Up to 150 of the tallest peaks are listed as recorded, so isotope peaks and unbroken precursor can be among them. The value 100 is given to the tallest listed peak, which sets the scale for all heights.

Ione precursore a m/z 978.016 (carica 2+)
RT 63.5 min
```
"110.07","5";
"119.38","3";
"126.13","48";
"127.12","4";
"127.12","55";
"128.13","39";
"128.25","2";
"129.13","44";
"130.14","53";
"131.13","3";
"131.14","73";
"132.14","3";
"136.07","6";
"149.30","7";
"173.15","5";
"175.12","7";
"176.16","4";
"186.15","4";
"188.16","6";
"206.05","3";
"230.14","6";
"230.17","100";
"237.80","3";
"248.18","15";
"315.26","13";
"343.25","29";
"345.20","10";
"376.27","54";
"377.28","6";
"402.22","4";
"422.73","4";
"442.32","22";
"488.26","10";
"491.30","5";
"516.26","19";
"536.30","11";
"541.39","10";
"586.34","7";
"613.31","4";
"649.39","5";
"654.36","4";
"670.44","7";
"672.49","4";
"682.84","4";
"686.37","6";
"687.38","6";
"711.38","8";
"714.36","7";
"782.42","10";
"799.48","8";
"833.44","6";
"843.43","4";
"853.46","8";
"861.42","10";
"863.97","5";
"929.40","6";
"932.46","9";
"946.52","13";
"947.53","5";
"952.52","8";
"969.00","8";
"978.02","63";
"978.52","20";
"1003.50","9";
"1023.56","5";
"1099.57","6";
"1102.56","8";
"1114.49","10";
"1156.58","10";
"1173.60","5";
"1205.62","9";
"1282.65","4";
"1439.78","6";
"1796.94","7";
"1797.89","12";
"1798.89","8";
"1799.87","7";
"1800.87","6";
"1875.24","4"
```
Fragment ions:
- whole tag, 230.17
- tag reporter, 131.14
- prec++, 978.02
- tag reporter, 127.12
- y1+, 376.27
- tag reporter, 130.14
- tag reporter, 126.13
- tag reporter, 129.13
- tag reporter, 128.13
- prec++ iso1, 978.52
- b3+, 516.26
- y5+, 782.42
- b6+, 861.42
- b1+, 345.20
- a3+, 488.26
- b10-NH3+, 1156.58
- b8+, 1003.50
- b7+, 932.46
- b9+, 1102.56
- y6+, 853.46
- y7+, 952.52
- y4+, 711.38
- prec-H2O++, 969.00
- b5+, 714.36
- a6+, 833.44
- Imm-Y, 136.07
- y12+, 1439.78
- y1+ iso1, 377.28
- y8+, 1023.56
- b10+, 1173.60
- y2+, 491.30
- b2+, 402.22
- y3+, 654.36
- b4+, 613.31
- b6-H2O+, 843.43
- tag reporter iso1, 132.14
Candidate sequences:
- (tmt)-N(deam)GNPTFAAVAAGYDK(tmt) | 99%
Chemical formula: C82[13C]8H137N19[15N]2O27; Bond coverage: 14 of 14; Source protein: Transmembrane protein 131 (Tmem131, O70472); Protein positions: 1650-1664; Species: Mus musculus; Measured neutral mass: 1954.017 Da

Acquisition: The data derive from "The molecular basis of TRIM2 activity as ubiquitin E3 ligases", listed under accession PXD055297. Species in the dataset: Homo sapiens and Mus musculus. Sample details: method: TMT isobaric labelling, high pH reversed-phase fractionation, nanoLC-MS/MS DDA; fraction: fraction 11. Protease for the digest: trypsin. Frag. method: HCD.